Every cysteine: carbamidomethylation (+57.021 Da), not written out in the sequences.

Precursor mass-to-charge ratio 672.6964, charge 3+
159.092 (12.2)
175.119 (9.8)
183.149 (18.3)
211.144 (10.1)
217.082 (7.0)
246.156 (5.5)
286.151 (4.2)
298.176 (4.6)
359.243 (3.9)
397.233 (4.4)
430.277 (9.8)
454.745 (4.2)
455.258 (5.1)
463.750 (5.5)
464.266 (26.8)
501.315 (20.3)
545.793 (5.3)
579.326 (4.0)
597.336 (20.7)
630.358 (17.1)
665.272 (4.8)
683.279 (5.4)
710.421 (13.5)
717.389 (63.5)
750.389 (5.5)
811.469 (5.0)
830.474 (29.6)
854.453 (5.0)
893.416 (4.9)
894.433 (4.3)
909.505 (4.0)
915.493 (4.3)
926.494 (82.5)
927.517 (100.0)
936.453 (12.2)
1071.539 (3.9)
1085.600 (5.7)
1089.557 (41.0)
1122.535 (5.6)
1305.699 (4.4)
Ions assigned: none made
Candidate sequences: no reliable match
Measured neutral mass: 2015.067 Da

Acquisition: The sample was prepared from Methylocystis hydrogenophila. Cell pellets lysed by sonication in 2% sodium deoxycholate with TCEP at 95 °C, alkylated with iodoacetamide, digested with LysC and trypsin, SDC removed with TFA, C18 desalted; label-free LC-MS/MS on Q Exactive. The sample: strain: SC2; material: cells. The digest was prepared with trypsin. Instrument used: Q Exactive.